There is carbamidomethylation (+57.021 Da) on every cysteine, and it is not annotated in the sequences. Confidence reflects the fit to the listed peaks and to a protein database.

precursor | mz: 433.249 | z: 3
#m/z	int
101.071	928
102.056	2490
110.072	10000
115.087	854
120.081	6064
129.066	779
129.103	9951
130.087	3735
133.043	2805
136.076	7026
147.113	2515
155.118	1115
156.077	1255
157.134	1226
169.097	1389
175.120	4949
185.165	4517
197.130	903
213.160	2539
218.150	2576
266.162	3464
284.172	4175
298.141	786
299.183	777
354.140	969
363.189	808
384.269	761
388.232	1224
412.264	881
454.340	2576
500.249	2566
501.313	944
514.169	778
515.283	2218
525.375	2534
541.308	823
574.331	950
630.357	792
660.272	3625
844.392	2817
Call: KLVIALCSEHK (prob. 99%)
Modified residues: only the fixed ones; Elemental formula: C57H100N16O16S; Theoretical neutral mass: 1296.7224 Da; Bond coverage: 6 of 10; Source protein: 40S ribosomal protein S12 (NCU06432, Q7RV74); Location: 78-88; Taxon: Neurospora crassa; Residues whose order the peaks leave open: K1-I4, S8-E9
Matched peaks: 147.113 (y1), 284.172 (y2), 500.249 (y4), 660.272 (y5), 844.392 (y7), 454.340 (b4), 525.375 (b5), 129.103 (y1-H2O), 130.087 (y1-NH3), 266.162 (y2-H2O), 354.140 (int. SEH), 514.169 (int. CSEH), 102.056 (Imm-E), 110.072 (Imm-H), 133.043 (Imm-C(cam))

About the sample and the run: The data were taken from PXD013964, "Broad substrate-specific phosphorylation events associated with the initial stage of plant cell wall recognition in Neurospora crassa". The analysed material came from Neurospora crassa. Sample conditions: strain: FGSC 2489; genotype: wild type; medium: Vogel's salts, pre-grown on 2% sucrose; treatment: D-xylose; dose: 2 mM; time: 2 minute. Cleavage enzyme: trypsin. The instrument was Q Exactive.